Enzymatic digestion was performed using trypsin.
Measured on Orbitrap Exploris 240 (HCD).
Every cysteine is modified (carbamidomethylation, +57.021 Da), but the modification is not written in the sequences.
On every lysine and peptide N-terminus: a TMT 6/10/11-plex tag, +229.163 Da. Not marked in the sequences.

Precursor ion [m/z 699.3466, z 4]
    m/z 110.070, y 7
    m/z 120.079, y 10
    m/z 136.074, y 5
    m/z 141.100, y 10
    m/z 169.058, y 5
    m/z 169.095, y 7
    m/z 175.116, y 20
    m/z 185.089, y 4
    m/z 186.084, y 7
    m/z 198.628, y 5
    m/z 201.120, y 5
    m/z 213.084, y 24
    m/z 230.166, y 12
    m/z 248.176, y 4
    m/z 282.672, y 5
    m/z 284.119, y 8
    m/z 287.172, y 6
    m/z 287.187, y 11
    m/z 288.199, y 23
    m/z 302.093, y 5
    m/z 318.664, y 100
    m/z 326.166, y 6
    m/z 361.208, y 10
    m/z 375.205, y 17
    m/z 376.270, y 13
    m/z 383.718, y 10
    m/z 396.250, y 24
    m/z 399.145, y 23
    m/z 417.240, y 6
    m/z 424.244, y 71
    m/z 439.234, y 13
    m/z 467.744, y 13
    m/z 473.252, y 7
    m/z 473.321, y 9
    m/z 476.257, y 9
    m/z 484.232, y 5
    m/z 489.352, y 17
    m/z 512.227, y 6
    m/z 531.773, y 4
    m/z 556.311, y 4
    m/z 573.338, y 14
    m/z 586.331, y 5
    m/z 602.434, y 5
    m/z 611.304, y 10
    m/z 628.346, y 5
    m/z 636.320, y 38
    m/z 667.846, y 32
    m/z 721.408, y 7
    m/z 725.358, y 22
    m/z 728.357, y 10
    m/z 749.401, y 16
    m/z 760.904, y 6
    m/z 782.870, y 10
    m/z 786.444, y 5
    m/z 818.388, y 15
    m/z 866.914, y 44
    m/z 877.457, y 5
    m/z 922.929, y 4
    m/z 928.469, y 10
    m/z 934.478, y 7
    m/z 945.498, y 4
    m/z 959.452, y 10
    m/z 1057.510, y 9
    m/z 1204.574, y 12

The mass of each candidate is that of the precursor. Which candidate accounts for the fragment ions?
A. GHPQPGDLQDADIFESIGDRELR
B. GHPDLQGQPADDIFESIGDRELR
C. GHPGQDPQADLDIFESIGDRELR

The answer is B. b and y ion matches: 14 for A, 25 for B and 12 for C.

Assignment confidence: 0.99
Peak labels:
m/z 175.116: y(1)
m/z 288.199: y(2)
m/z 417.240: y(3)
m/z 573.338: y(4)
m/z 287.172: y(4) 2+
m/z 945.498: y(8)
m/z 473.252: y(8) 2+
m/z 611.304: y(10) 2+
m/z 667.846: y(11) 2+
m/z 725.358: y(12) 2+
m/z 782.870: y(13) 2+
m/z 818.388: y(14) 2+
m/z 866.914: y(15) 2+
m/z 959.452: y(17) 2+
m/z 287.187: b(1)
m/z 424.244: b(2)
m/z 636.320: b(4)
m/z 318.664: b(4) 2+
m/z 749.401: b(5)
m/z 375.205: b(5) 2+
m/z 877.457: b(6)
m/z 439.234: b(6) 2+
m/z 934.478: b(7)
m/z 467.744: b(7) 2+
m/z 531.773: b(8) 2+
m/z 556.311: y(4)-NH3
m/z 728.357: y(6)-NH3
m/z 928.469: y(8)-NH3
m/z 1057.510: y(9)-NH3
m/z 1204.574: y(10)-NH3
m/z 396.250: a(2)
m/z 721.408: a(5)
m/z 141.100: internal PA-CO
m/z 169.095: internal PA
m/z 185.089: internal PD-CO
m/z 186.084: internal QG
m/z 201.120: internal SI
m/z 213.084: internal PD
m/z 284.119: internal PAD
m/z 302.093: internal ADD
m/z 326.166: internal PDL
m/z 399.145: internal PADD
m/z 512.227: internal PADDI
m/z 110.070: immonium H
m/z 120.079: immonium F
m/z 230.166: intact tag